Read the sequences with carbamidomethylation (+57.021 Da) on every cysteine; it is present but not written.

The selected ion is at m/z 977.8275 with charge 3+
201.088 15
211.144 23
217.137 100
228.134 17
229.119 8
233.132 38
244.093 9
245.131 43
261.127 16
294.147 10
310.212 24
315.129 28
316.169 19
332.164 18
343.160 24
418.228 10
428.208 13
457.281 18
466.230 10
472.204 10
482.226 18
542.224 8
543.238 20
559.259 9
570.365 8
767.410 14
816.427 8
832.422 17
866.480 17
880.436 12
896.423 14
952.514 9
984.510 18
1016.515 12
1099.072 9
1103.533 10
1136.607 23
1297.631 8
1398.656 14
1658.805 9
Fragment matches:
| m/z | ion |
|---|---|
| 294.147 | y2 +M[Oxidation]K |
| 482.226 | y4 +ST |
| 896.423 | y8 |
| 1016.515 | y19++ |
| 245.131 | b2 +MI |
| 316.169 | b3 +A |
| 559.259 | b5 +EN |
| 418.228 | y4-CH4SO |
| 832.422 | y8-CH4SO |
| 1103.533 | y11-CH4SO |
| 984.510 | y19-CH4SO++ |
| 542.224 | b5-NH3 |
| 217.137 | a2 |
| 310.212 | internal PIV |
| 315.129 | internal AEN |
| 343.160 | internal NID |
| 457.281 | internal PIVF |
| 472.204 | internal ENID |
| 570.365 | internal PIVFI |
Hits: {"MIAENIDIPIVFITGHGDVPM[Oxidation]AVSTM[Oxidation]K": "90%"}
PTMs: oxidation on M21 and oxidation on M26; Elemental formula: C129H211N31O40S3; Monoisotopic mass: 2930.4592 Da; Intensity explained: 56%; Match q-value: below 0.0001; From protein: Two component transcriptional regulator, LuxR family (Rmet_1194, Q1LP46); Residues: 78-104

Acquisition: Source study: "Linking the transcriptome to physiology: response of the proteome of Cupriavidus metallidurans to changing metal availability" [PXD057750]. Material from Cupriavidus metallidurans CH34 was analysed. Recorded for this sample: medium: Tris-buffered mineral salt medium with sodium gluconate. For digestion, trypsin was used. Run on Orbitrap Exploris 480, fragmented with HCD.